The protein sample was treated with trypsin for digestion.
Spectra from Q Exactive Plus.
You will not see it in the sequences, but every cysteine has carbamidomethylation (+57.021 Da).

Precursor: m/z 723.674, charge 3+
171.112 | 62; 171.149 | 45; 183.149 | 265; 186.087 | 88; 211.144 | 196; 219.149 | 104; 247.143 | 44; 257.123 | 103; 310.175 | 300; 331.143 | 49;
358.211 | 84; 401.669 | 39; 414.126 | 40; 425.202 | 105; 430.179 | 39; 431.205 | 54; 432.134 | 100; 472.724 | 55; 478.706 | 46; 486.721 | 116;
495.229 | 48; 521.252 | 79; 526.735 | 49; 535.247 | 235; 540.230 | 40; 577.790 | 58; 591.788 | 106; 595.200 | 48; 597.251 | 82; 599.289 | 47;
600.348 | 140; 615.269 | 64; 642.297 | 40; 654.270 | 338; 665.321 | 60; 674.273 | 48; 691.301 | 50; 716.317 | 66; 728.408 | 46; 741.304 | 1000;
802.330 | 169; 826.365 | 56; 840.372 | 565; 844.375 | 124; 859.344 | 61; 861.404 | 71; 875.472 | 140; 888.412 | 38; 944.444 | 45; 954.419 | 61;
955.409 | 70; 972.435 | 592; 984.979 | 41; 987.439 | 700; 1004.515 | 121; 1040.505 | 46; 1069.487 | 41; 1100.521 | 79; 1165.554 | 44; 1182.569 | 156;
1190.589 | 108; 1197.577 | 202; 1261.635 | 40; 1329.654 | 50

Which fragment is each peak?
310.175 y2 +YK; 425.202 y3 +D; 540.230 y4 +D; 597.251 y5 +G; 654.270 y6 +G; 741.304 y7 +S; 840.372 y8 +V; 987.439 y9 +F; 1100.521 y10 +L; 1197.577 y11 +P; 599.289 y11++; 171.112 b2 +GI; 331.143 b3 +C; 615.269 b5 +FH; 716.317 b6 +T; 844.375 b7 +Q; 972.435 b8 +Q; 486.721 b8++; 1069.487 b9 +P; 535.247 b9++; 1182.569 b10 +L; 591.788 b10++; 665.321 b11++ +F; 826.365 b7-H2O; 954.419 b8-H2O; 955.409 b8-NH3; 526.735 b9-NH3++; 1165.554 b10-NH3; 944.444 a8; 183.149 internal PL-CO; 211.144 internal PL; 219.149 internal FV-CO; 247.143 internal FV; 358.211 internal PLF; 495.229 internal HTQQ

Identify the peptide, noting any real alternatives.
GICFHTQQPLFVSGGDDYK
P(correct): 0.99
Likely also present: NAAWEFQPTNIR (2+), giving 186.087 b2; 257.123 b3; 600.348 y5; 728.408 y6; 875.472 y7; 1004.515 y8; 1190.589 y9; 1261.635 y10